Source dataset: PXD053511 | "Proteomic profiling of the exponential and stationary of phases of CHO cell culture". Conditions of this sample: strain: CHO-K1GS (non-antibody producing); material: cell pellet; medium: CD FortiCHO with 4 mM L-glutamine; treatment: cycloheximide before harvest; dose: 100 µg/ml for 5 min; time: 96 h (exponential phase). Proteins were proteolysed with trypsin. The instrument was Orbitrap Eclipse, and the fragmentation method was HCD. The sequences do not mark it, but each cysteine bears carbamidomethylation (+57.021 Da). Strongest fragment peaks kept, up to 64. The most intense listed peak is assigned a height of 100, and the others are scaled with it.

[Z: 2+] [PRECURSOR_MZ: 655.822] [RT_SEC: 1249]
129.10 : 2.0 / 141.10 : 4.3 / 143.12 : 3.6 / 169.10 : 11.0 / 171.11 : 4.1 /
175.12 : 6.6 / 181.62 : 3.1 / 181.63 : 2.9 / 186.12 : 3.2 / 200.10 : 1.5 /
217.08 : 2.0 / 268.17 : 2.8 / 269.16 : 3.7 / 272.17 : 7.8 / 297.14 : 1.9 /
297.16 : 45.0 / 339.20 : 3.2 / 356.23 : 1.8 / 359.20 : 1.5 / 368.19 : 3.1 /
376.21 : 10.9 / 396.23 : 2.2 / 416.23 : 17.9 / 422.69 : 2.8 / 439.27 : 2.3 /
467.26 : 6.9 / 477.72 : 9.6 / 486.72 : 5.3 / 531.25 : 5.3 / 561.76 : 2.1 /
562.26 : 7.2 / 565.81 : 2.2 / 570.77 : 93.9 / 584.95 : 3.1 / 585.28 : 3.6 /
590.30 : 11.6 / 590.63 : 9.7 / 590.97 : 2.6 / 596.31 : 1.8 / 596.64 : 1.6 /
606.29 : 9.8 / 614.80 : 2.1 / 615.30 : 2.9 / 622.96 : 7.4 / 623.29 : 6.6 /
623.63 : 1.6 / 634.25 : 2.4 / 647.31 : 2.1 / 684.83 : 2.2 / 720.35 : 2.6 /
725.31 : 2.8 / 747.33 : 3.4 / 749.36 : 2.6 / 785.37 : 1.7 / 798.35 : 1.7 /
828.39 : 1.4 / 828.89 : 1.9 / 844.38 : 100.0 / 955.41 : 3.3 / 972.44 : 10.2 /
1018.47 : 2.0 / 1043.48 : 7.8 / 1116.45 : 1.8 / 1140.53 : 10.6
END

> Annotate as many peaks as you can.
844.38 (y8); 570.77 (y11^2); 297.16 (int(PAQ)); 416.23 (y4); 169.10 (int(AP)); 1140.53 (y11); 972.44 (y9); 606.29 (y12^2); 477.72 (y9-H2O^2); 1043.48 (y10); 562.26 (y11-NH3^2); 467.26 (b5); 175.12 (y1); 486.72 (y9^2); 531.25 (y5); 141.10 (int(AP-CO)); 171.11 (b2); 143.12 (a2); 747.33 (y7); 955.41 (y9-NH3); 339.20 (b4); 368.19 (int(APAQ)); 268.17 (b3); 422.69 (y8^2); 439.27 (a5); 561.76 (y11-H2O^2); 647.31 (precursor-NH3^2); 217.08 (int(SE)); 200.10 (int(AQ)); 359.20 (y3)

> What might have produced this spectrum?
VAPAQPSEDGPSR (confidence 0.99)

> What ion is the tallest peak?
m/z 844.38 represents y8, namely the last 8 residues (PSEDGPSR), charge 1+.

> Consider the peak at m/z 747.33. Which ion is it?
The ion at m/z 747.33 is y7, corresponding to the last 7 residues (SEDGPSR), charge 1+.

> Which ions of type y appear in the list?
y1, y3, y4, y5, y7, y8, y9, y10, y11 and y12.

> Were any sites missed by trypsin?
Zero missed sites.